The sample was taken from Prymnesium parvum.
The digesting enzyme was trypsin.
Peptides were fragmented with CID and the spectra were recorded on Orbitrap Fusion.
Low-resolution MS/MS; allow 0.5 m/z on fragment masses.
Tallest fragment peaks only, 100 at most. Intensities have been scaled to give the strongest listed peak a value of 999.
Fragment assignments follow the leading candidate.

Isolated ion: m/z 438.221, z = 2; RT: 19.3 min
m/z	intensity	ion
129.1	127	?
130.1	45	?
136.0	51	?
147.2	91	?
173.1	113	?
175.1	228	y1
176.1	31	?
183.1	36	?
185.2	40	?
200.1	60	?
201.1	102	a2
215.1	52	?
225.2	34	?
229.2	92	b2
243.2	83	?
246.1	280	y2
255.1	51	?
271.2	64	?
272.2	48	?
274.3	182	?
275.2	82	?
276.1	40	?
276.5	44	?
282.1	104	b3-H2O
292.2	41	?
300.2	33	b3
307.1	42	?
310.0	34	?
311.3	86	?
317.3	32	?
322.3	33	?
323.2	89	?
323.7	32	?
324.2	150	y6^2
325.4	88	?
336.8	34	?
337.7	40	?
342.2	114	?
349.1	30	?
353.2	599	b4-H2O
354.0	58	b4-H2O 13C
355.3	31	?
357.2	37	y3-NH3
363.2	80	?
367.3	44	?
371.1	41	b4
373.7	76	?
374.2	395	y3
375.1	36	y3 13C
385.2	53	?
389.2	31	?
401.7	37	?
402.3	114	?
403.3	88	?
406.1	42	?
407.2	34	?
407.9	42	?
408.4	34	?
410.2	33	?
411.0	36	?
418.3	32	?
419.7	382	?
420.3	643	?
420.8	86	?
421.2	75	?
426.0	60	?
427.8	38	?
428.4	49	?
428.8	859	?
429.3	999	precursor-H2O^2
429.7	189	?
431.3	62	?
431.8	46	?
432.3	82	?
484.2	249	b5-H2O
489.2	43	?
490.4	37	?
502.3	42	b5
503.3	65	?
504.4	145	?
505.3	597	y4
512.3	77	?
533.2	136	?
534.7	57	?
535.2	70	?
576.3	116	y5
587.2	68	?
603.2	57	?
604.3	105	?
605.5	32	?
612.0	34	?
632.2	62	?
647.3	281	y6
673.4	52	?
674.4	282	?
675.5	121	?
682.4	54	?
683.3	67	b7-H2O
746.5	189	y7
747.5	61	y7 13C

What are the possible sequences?
EVAAMQAR
Probability: 99%

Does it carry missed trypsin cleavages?
Zero missed sites.